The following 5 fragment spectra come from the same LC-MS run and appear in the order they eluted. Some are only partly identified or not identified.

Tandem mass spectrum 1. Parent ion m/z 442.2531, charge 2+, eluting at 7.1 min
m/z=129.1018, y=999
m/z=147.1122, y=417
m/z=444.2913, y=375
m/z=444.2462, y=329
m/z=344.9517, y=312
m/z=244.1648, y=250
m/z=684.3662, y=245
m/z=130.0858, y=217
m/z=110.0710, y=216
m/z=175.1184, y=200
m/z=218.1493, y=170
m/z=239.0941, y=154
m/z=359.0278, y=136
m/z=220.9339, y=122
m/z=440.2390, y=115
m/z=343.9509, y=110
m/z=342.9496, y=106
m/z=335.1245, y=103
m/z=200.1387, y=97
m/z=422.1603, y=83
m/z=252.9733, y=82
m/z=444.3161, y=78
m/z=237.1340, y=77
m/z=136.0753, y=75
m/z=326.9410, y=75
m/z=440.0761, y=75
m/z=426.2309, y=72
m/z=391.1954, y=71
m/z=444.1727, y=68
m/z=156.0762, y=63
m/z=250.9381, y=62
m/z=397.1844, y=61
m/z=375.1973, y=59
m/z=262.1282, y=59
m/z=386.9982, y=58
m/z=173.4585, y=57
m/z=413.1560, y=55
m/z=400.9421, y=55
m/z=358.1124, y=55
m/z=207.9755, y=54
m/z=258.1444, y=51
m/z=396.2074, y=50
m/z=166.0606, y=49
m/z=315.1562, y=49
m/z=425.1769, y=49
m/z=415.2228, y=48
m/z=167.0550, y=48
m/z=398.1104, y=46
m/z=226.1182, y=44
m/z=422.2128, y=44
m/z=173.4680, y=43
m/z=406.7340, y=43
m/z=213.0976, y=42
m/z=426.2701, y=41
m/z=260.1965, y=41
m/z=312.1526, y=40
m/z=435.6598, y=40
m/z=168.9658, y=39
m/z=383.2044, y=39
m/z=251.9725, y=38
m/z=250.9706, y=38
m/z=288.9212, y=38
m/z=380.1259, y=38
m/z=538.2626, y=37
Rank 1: unassigned

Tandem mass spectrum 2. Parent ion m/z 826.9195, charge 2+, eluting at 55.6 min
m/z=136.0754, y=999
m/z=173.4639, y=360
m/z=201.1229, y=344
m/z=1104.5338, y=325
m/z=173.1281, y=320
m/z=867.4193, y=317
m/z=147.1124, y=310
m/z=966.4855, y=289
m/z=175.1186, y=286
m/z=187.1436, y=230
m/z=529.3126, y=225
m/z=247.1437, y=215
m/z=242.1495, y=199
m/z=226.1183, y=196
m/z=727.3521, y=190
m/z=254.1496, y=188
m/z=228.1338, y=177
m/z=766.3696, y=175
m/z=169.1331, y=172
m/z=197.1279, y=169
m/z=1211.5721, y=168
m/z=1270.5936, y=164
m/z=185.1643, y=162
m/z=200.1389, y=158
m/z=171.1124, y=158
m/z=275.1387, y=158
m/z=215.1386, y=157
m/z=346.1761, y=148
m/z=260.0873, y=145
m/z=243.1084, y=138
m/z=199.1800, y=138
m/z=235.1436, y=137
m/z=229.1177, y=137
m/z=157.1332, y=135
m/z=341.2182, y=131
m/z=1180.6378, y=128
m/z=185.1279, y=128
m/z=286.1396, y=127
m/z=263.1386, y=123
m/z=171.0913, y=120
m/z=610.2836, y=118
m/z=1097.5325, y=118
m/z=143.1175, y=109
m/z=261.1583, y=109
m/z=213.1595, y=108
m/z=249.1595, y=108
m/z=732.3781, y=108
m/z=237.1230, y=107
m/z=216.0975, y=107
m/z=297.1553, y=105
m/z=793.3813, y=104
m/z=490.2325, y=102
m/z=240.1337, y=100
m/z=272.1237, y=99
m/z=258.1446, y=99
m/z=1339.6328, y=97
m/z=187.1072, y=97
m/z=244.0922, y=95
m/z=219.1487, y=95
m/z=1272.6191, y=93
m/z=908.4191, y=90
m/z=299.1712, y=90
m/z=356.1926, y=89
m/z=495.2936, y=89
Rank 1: no confident match

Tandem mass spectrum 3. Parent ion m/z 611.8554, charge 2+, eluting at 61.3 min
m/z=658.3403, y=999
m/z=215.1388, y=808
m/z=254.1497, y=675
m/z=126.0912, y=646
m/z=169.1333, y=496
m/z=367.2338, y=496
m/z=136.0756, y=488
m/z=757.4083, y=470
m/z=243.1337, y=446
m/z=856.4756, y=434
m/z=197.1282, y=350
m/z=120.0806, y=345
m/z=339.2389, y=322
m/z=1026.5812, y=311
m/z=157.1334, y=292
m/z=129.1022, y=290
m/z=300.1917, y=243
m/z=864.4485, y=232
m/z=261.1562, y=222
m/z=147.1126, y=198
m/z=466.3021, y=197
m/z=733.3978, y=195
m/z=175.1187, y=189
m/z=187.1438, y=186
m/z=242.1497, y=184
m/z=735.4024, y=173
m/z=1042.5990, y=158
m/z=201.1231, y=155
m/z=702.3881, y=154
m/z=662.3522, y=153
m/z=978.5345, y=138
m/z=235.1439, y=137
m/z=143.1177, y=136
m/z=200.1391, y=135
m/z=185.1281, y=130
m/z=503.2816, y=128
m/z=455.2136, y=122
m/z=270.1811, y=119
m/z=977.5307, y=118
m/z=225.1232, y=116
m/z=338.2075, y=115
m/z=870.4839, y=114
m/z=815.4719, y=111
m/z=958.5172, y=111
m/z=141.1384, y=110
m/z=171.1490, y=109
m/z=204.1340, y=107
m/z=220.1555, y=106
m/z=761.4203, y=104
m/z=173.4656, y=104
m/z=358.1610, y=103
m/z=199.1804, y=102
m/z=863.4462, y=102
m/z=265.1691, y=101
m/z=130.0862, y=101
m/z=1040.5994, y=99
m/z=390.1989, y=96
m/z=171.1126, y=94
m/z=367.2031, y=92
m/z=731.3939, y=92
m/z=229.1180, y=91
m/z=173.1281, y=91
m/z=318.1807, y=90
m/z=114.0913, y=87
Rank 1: unknown

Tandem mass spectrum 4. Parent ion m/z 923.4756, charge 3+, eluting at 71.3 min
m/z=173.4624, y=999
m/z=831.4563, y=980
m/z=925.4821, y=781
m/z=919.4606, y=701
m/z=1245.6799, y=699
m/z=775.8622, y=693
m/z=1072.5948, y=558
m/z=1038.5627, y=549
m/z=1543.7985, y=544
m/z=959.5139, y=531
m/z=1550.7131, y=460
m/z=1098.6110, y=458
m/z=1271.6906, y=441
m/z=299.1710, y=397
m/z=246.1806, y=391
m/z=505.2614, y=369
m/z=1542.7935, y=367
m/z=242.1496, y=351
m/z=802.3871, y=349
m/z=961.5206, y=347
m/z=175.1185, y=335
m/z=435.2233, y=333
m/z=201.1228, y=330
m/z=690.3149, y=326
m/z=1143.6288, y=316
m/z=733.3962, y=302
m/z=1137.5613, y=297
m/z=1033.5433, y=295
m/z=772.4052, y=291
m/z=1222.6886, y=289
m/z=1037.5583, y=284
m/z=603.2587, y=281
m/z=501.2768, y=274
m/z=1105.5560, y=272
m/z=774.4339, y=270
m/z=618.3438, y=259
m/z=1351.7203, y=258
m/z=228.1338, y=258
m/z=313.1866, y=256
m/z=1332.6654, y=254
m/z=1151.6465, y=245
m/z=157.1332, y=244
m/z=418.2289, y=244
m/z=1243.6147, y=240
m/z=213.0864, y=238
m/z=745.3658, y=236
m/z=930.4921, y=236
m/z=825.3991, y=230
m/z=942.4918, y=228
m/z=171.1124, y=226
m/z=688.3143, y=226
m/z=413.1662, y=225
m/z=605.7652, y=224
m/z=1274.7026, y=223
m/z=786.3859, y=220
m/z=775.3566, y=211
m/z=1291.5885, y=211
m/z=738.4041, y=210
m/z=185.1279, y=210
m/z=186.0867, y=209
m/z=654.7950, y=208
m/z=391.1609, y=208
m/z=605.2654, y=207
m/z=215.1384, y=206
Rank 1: unknown

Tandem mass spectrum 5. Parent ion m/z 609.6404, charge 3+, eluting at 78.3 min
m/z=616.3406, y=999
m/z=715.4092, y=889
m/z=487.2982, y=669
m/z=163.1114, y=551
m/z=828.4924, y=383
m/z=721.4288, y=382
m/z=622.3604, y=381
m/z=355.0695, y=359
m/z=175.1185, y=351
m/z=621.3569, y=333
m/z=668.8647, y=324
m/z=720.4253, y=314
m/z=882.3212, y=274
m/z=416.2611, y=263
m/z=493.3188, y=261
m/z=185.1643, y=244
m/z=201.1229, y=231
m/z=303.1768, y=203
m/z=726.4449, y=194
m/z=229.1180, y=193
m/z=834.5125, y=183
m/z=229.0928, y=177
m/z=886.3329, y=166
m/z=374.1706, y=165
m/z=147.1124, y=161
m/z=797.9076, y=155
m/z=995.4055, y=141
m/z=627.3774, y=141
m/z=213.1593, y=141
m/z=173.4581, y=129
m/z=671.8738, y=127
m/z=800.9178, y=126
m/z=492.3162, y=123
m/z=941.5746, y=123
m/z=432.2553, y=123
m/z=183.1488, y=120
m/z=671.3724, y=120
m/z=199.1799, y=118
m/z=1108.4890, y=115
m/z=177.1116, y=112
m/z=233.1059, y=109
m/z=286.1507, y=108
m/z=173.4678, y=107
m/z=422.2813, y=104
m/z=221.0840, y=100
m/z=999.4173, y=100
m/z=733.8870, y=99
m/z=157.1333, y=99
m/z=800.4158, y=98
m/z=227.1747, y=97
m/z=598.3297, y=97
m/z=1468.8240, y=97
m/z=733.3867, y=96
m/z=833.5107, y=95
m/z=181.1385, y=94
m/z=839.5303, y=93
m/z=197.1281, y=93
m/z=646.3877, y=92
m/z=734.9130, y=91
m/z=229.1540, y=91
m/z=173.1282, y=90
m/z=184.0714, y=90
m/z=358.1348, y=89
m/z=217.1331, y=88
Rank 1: no reliable match

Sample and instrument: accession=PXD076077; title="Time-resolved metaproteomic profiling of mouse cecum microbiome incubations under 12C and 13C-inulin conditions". Proteins were subjected to digestion with trypsin. Run on Orbitrap Fusion, fragmented with HCD.